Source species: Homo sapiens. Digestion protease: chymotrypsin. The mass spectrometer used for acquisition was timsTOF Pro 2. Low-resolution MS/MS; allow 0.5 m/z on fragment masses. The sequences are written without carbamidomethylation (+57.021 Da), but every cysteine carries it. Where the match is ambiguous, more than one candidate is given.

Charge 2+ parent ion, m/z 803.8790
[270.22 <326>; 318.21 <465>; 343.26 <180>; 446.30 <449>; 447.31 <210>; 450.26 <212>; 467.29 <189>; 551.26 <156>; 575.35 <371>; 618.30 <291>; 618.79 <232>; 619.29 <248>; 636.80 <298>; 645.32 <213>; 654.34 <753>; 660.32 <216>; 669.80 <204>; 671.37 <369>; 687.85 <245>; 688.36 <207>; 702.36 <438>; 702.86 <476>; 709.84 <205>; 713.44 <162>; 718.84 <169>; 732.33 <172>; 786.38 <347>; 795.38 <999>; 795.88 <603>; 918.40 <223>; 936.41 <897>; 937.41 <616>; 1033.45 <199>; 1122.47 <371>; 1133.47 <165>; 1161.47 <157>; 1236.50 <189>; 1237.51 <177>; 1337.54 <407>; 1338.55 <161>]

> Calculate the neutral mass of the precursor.
1605.743 Da = 2 × (m/z − 1.00728).

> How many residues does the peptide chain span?
Residue count: 13.

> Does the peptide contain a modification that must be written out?
No, none to report.

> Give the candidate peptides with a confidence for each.
1. GIVTNWDDMEKIW - 99%

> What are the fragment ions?
b3 = 270.22 | y2 = 318.21 | a4 = 343.26 | y3 = 446.30 | b5-18 = 467.29 | y4 = 575.35 | y9^2 = 618.79 | b11^2 = 645.32 | b6-17 = 654.34 | y10-18^2 = 660.32 | b6 = 671.37 | y5-18 = 688.36 | y11-18^2 = 709.84 | y11^2 = 718.84 | b7 = 786.38 | y7-18 = 918.40 | y7 = 936.41 | y7 iso1 = 937.41 | y8 = 1122.47 | a10 = 1133.47 | b10 = 1161.47 | y9 = 1236.50 | y9 iso1 = 1237.51 | y10 = 1337.54 | y10 iso1 = 1338.55

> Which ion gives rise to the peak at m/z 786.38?
m/z 786.38, ion b7, the first 7 residues (GIVTNWD), charge 1+.

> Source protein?
Actin, cytoplasmic 2 (ACTG1, P63261), residues 74 to 86; number of other genes with the same peptide: 1.